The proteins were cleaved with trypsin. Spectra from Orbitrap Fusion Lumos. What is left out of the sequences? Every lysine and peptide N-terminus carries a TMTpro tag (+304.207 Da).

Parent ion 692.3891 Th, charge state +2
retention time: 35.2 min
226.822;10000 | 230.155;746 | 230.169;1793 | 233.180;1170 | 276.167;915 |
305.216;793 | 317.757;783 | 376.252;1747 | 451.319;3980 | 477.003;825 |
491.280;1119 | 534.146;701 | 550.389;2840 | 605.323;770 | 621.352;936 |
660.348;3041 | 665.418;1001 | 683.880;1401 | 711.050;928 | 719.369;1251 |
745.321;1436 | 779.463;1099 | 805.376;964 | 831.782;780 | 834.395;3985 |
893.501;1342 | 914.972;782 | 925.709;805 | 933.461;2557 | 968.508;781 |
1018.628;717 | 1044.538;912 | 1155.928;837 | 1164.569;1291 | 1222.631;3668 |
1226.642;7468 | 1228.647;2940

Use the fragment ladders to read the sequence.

The precursor m/z of 692.3891 at charge 2+ translates to a neutral mass of 1382.764 Da.

y series from the C-terminal end, starting value H2O + H+ (19.018):
y1 451.319: +432.301 = K(+304.21)
y2 550.389: +99.070 = V
y3 665.418: +115.029 = D
y4 779.463: +114.045 = N
y5 893.501: +114.038 = N
Step from the final y ion to the whole peptide (MH+): 490.27 = maybe W, or A + D, or E + G, after taking off the terminal +304.21; order not shown

Beginning at a proton (1.007), read the b ions from the N-terminus:
b1 376.252: +375.245 = A with the terminal +304.21
b2 491.280: +115.028 = tentatively D
b3 605.323: +114.043 = N
b4 719.369: +114.046 = N
b5 834.395: +115.026 = D
b6 933.461: +99.066 = V
Last b ion to whole peptide (MH+, less water): 432.30 = K(+304.21)

These singly charged ions give only part of the sequence: A<gap 115.028>NNDVK.

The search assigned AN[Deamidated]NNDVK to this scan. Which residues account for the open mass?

115.028: N[Deamidated], 115.027 by calculation
Calculated mass 1382.765 Da; observed 1382.764 Da.

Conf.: very high, 99%
Assigned peaks: b5 834.395 | y1 451.319 | y2 550.389 | b6 933.461 | b1 376.252 | parent-NH3 2+ 683.880 | y5 893.501 | b4 719.369 | b2 491.280 | y4 779.463 | y3 665.418 | whole tag 305.216 | b3 605.323